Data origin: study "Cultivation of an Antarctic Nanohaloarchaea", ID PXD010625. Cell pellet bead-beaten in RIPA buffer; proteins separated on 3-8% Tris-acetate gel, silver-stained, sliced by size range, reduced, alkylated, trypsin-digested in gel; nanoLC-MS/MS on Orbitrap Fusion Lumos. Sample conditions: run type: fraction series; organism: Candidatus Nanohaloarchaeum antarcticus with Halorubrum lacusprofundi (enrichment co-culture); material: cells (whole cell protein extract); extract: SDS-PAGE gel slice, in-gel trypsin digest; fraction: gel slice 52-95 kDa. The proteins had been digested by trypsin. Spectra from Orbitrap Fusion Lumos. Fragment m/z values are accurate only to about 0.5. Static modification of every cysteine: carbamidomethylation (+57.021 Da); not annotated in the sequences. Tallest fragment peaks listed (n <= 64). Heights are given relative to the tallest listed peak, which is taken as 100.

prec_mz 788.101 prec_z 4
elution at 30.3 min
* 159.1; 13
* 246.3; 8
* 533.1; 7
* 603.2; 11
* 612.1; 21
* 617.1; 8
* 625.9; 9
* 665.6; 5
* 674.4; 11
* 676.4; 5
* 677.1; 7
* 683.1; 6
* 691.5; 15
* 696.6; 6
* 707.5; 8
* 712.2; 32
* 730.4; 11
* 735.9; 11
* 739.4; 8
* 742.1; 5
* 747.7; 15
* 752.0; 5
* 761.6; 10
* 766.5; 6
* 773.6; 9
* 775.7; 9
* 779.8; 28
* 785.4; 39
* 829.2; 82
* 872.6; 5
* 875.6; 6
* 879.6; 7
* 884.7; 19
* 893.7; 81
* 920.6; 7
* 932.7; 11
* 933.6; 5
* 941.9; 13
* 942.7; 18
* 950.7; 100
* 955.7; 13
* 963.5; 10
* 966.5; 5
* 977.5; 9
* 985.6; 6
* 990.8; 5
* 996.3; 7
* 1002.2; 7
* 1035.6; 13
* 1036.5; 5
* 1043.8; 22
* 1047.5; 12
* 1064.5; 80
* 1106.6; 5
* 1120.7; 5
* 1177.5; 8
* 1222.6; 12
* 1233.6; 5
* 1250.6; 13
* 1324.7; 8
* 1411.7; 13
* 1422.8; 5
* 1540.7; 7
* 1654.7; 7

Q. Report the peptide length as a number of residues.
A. Residue count: 28.

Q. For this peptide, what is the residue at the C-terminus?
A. That is lysine (K).

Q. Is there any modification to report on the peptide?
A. No, none.

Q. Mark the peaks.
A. y(2) at 246.3; y(7) at 707.5; y(11) at 1222.6; y(11)++ at 612.1; y(12)++ at 676.4; y(13) at 1422.8; y(13)++ at 712.2; y(14)++ at 785.4; y(15)++ at 829.2; y(16)++ at 893.7; y(17)++ at 950.7; y(18)++ at 1043.8; y(26)+++ at 977.5; b(6) at 691.5; b(10) at 1064.5; b(10)++ at 533.1; b(11)++ at 625.9; b(12)++ at 683.1; b(13)++ at 747.7; y(16)-H2O++ at 884.7; y(21)-H2O++ at 1177.5; b(6)-NH3 at 674.4; b(8)-H2O at 875.6; b(10)-NH3 at 1047.5; b(11)-NH3 at 1233.6; b(17)-H2O++ at 955.7; y(17)-H2O++ or y(17)-NH3++ at 941.9; b(11) or b(22)++ at 1250.6; imm W at 159.1

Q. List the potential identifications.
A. YGNRAESDGNWNESFAETREEGFGAEVK (prob. 99%)

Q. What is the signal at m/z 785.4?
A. You are looking at y(14)++ at m/z 785.4, which corresponds to the last 14 residues (FAETREEGFGAEVK), charge 2+.